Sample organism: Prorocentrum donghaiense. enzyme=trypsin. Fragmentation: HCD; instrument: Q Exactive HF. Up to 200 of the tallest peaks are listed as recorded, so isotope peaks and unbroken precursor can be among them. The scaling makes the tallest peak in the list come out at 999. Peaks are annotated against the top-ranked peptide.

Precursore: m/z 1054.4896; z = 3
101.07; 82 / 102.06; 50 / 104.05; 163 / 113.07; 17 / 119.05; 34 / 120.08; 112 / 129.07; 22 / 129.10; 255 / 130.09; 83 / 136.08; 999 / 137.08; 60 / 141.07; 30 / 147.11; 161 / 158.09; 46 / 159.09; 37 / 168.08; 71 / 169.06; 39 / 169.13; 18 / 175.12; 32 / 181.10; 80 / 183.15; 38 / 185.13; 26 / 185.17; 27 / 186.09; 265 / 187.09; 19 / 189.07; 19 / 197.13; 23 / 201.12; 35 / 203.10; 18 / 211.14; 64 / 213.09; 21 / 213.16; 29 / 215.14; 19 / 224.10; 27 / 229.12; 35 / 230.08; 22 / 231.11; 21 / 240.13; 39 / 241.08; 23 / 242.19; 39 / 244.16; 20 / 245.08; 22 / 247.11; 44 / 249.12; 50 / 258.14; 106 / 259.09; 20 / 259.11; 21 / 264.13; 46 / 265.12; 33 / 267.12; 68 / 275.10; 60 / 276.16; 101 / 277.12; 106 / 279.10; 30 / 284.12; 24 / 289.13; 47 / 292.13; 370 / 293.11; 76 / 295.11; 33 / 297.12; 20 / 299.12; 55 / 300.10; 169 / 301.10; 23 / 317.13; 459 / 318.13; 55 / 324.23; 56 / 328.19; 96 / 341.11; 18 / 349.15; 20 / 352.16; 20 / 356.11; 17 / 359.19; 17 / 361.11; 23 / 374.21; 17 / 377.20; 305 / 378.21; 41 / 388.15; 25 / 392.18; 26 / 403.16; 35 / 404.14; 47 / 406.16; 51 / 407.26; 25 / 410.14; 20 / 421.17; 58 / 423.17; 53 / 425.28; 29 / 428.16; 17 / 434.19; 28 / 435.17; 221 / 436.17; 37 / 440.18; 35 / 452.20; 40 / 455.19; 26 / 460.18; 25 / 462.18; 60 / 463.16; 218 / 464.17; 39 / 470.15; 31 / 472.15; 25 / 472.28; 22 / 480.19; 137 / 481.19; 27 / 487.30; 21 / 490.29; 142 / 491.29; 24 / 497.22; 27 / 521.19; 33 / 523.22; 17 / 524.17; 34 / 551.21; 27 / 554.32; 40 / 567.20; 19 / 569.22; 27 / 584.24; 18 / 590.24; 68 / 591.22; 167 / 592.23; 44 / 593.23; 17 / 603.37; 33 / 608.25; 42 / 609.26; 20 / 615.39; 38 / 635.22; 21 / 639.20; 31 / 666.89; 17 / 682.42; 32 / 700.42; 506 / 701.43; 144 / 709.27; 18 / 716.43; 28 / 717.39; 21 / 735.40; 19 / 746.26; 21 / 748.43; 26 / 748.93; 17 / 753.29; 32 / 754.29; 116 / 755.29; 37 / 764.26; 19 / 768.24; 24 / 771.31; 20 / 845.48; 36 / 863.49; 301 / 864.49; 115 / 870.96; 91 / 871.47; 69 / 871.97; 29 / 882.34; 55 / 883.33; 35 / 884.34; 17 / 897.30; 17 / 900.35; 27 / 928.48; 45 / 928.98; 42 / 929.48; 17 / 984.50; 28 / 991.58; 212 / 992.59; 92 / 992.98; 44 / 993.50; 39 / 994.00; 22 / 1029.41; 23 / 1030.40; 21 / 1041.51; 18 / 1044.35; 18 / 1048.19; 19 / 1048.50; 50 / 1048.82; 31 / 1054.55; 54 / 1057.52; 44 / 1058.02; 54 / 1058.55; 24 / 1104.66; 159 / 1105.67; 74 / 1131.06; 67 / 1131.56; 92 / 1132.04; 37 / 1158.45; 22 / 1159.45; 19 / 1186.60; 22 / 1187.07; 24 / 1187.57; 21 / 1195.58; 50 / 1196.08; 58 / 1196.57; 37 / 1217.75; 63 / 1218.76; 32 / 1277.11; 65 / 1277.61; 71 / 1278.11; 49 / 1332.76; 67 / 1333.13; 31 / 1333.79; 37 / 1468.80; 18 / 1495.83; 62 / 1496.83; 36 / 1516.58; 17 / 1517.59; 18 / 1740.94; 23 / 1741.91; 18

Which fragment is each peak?
- 147.11: y1 +K
- 276.16: y2 +E
- 377.20: y3 +T
- 490.29: y4 +L
- 603.37: y5 +L
- 700.42: y6 +P
- 863.49: y7 +Y
- 991.58: y8 +K
- 1104.66: y9 +I
- 1217.75: y10 +I
- 666.89: y11++ +D
- 1495.83: y12 +Y
- 1740.94: y15 +GGM
- 870.96: y15++
- 928.48: y16++ +D
- 1057.52: y18++ +EE
- 1131.06: y19++ +F
- 1195.58: y20++ +E
- 1277.11: y21++ +Y
- 129.10: y1-H2O
- 130.09: y1-NH3
- 258.14: y2-H2O
- 359.19: y3-H2O
- 472.28: y4-H2O
- 682.42: y6-H2O
- 845.48: y7-H2O
- 984.50: y17-NH3++
- 1187.07: y20-NH3++
- 141.07: b2-CH4SO
- 1517.59: b13-H2O
- 1048.50: precursor-H2O+++
- 1048.82: precursor-NH3+++
- 183.15: internal PL-CO
- 189.07: internal GM
- 197.13: internal LT-H2O
- 201.12: internal DI-CO
- 211.14: internal PL
- 215.14: internal LT
- 229.12: internal DI
- 230.08: internal DGG
- 241.08: internal EE-H2O
- 242.19: internal IK
- 245.08: internal ED
- 249.12: internal EF-CO
- 259.09: internal EE
- 259.11: internal EF-H2O
- 264.13: internal YQ-CO
- 267.12: internal MY-CO
- 277.12: internal EF
- 279.10: internal YD
- 292.13: internal YQ
- 295.11: internal MY
- 324.23: internal PLL
- 361.11: internal DGGM
- 374.21: internal YPL
- 388.15: internal EFE-H2O
- 392.18: internal YDI
- 403.16: internal QYE-H2O
- 406.16: internal EFE
- 410.14: internal MYD
- 421.17: internal QYE
- 425.28: internal PLLT
- 440.18: internal YEF
- 455.19: internal YQY
- 521.19: internal FEED
- 523.22: internal MYDI
- 554.32: internal PLLTE
- 569.22: internal YEFE
- 584.24: internal YQYE
- 101.07: immonium Q
- 102.06: immonium E
- 104.05: immonium M
- 120.08: immonium F
- 136.08: immonium Y
- 137.08: immonium Y 13C
- 378.21: y3 13C
- 491.29: y4 13C
- 701.43: y6 13C
- 864.49: y7 13C
- 871.47: y15++ 13C
- 871.97: y15++ 13C2
- 928.98: y16++ 13C
- 929.48: y16++ 13C2
- 992.59: y8 13C
- 1058.02: y18++ 13C
- 1105.67: y9 13C
- 1131.56: y19++ 13C
- 1187.57: y20-NH3++ 13C
- 1196.08: y20++ 13C
- 1196.57: y20++ 13C2
- 1218.76: y10 13C
- 1277.61: y21++ 13C
- 1278.11: y21++ 13C2
- 1496.83: y12 13C

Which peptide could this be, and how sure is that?
M[+15.9949]GLYQYEFEEDGGMYDIIKYPLLTEK
Assignment confidence: 90%

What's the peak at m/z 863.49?
m/z 863.49 represents y7, namely the last 7 residues (YPLLTEK), charge 1+.

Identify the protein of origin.
Phospholipase/carboxylesterase/thioesterase domain-containing protein (PCOR1329_LOCUS7530, A0ABN9Q3E3, Prorocentrum cordatum), residues 325 to 350; number of other genes with the same peptide: 1.